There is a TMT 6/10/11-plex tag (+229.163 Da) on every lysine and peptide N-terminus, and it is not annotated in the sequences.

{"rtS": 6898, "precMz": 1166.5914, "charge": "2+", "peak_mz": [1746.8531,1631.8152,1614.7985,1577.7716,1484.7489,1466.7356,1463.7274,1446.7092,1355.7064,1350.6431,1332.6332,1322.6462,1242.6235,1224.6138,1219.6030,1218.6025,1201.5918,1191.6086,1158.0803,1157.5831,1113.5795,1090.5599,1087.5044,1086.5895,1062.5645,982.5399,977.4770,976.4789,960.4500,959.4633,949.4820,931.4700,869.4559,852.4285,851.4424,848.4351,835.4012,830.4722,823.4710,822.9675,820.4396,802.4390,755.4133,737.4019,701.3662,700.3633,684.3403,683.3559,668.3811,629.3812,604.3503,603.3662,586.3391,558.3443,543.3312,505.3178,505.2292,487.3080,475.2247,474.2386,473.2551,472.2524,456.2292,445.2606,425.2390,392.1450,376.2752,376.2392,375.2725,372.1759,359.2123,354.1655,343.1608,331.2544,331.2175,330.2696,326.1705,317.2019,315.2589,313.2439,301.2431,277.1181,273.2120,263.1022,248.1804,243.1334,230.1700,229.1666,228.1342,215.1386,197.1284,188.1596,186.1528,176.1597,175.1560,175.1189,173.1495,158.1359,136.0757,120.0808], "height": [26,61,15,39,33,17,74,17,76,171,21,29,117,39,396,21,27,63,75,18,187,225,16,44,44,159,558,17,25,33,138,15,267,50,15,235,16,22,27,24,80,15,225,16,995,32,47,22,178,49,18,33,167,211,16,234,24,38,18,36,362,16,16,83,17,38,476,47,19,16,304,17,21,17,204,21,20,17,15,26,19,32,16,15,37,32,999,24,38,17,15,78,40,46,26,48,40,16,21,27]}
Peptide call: ENLDFELEMLNSYEK (99%)
Mass error: -1.2 ppm
Share of listed intensity explained: 89%
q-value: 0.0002
From protein: Tripeptidyl-peptidase 2 (TppII, Q9V6K1)
Location: 269-283
Protein's organism: Drosophila melanogaster
Observed mass: 2331.168 Da
Order not shown by the fragments: none
Assigned peaks: 120.08 (Imm-F), 136.08 (Imm-Y), 215.14 (internal EL-CO), 228.13 (internal NL), 230.17 (whole tag), 243.13 (internal EL), 263.10 (internal DF), 277.12 (internal FE), 331.22 (a1), 343.16 (internal NLD), 354.17 (internal ELE-H2O), 359.21 (b1), 372.18 (internal ELE), 376.28 (y1), 392.15 (internal DFE), 445.26 (a2), 456.23 (b2-NH3), 473.26 (b2), 487.31 (y2-H2O), 505.23 (internal LDFE), 505.32 (y2), 558.34 (a3), 586.34 (b3), 668.38 (y3), 683.36 (b4-H2O), 684.34 (b4-NH3), 701.37 (b4), 737.40 (y4-H2O), 755.41 (y4), 820.44 (a5), 848.44 (b5), 851.44 (y5-H2O), 852.43 (y5-NH3), 869.46 (y5), 949.48 (a6), 959.46 (b6-H2O), 960.45 (b6-NH3), 977.48 (b6), 982.54 (y6), 1062.56 (a7), 1090.56 (b7), 1113.58 (y7), 1157.58 (precursor-H2O(2+)), 1158.08 (precursor-NH3(2+)), 1191.61 (a8), 1201.59 (b8-H2O), 1219.60 (b8), 1224.61 (y8-H2O), 1242.62 (y8), 1322.65 (a9), 1332.63 (b9-H2O), 1350.64 (b9), 1355.71 (y9), 1446.71 (b10-NH3), 1463.73 (b10), 1466.74 (y10-H2O), 1484.75 (y10), 1577.77 (b11), 1614.80 (y11-NH3), 1631.82 (y11), 1746.85 (y12)

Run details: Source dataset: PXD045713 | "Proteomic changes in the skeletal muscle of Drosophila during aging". Origin (species): Drosophila melanogaster. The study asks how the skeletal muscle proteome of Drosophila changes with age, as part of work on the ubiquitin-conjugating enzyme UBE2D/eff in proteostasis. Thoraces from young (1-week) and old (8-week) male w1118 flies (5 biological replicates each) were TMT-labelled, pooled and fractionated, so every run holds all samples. Sample conditions: run type: fraction series; strain: w1118; material: thorax (skeletal muscle), male; mixed conditions: age 1 week and 8 weeks; fraction: 11. Protease used: trypsin. Note that the data were acquired on Orbitrap Fusion with HCD fragmentation.